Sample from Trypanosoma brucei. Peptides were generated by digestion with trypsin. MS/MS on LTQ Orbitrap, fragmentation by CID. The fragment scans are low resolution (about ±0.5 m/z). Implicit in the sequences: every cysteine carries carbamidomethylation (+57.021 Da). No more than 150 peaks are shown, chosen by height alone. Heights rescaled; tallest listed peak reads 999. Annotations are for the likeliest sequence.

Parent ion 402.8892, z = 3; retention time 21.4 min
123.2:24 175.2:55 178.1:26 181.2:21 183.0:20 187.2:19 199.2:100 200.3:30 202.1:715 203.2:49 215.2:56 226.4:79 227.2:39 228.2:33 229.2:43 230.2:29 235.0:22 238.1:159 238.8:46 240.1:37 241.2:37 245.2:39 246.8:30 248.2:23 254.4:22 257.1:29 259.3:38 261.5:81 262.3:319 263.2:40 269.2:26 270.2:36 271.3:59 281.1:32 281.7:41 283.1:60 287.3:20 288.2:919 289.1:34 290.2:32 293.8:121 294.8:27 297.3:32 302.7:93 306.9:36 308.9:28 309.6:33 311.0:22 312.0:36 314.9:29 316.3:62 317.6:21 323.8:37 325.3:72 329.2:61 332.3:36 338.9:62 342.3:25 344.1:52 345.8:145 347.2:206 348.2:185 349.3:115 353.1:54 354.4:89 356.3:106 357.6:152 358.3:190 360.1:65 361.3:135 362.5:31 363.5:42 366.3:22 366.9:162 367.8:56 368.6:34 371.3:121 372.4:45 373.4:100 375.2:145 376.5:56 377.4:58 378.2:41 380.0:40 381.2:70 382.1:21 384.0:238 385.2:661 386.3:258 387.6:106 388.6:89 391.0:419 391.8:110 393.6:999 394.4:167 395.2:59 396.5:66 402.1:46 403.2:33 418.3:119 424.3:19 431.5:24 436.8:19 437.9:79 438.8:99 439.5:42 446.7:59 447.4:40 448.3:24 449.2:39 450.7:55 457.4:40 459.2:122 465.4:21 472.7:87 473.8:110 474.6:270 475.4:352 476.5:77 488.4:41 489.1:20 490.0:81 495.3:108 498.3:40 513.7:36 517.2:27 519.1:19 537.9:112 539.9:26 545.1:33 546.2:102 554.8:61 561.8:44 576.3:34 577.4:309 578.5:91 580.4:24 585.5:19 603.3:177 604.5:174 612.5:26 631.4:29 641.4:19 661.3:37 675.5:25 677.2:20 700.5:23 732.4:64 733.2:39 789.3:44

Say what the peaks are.
175.2,y1
262.3,y2
361.3,y3
418.3,y4
475.4,y5
375.2,b3
474.6,b4
603.3,b5
366.9,b6++
238.1,y5++ or b4++
476.5,y5 isotope

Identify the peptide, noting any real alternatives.
KFVVEEGGVSR - near certain, 99%

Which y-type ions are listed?
y1, y2, y3, y4 and y5.

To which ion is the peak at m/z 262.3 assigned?
The peak at m/z 262.3 is y2: the last 2 residues (SR), charge 1+.

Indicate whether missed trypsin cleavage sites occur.
Uncut after K1; total 1.

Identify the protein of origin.
Uncharacterized protein (Tb11.01.5380, Q382F5), residues 90 to 100.